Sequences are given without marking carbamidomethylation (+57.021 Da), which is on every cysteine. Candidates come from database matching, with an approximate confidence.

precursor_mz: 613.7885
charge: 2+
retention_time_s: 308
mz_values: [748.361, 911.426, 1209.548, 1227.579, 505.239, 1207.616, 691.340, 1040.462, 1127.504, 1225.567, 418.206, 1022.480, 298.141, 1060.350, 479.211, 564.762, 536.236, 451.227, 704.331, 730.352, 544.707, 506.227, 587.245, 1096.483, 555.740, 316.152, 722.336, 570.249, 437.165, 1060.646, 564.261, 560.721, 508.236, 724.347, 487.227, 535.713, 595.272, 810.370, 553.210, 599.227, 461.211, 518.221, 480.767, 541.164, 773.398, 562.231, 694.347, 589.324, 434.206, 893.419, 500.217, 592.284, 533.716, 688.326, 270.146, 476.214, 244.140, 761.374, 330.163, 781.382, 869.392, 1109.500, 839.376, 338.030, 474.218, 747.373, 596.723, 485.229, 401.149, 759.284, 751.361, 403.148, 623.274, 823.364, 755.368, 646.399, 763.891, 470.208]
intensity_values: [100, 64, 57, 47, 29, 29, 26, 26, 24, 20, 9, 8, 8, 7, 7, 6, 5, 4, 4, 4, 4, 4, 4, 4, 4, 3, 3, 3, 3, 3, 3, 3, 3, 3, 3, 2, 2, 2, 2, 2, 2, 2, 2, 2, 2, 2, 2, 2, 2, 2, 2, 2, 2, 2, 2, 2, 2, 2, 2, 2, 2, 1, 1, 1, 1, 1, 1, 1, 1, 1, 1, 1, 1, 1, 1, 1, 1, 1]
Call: VSEYGSVSGADR - 99%
Theoretical neutral mass: 1225.5575 Da; Mass error: +4.0 ppm; Bonds covered: 8 of 11; Precursor neutral mass: 1225.562 Da; Cleavage: one end was not made by the enzyme
Ions assigned:
748.361 y8
911.426 y9
505.239 y5
691.340 y7
1040.462 y10
1127.504 y11
418.206 y4
298.141 b3-H2O
479.211 b4
536.236 b5
704.331 b7-H2O
730.352 y8-H2O
555.740 y11-NH3++
316.152 b3
722.336 b7
564.261 y11++
487.227 y5-H2O
595.272 a6
461.211 b4-H2O
518.221 b5-H2O
694.347 a7
893.419 y9-H2O
1109.500 y11-H2O
623.274 b6

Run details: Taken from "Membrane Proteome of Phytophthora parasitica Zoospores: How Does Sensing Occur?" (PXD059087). The sample was obtained from Phytophthora nicotianae. Experimental condition: material: zoospore flagella membrane fraction; time: zoospore stage; medium: V8 liquid medium, then 2% water agar for 7 days, zoospores released in water; extract: membrane-enriched (Mem-PER), SDS-PAGE gel band in-gel tryptic digest. Digestion was done with trypsin. Spectra from timsTOF Pro.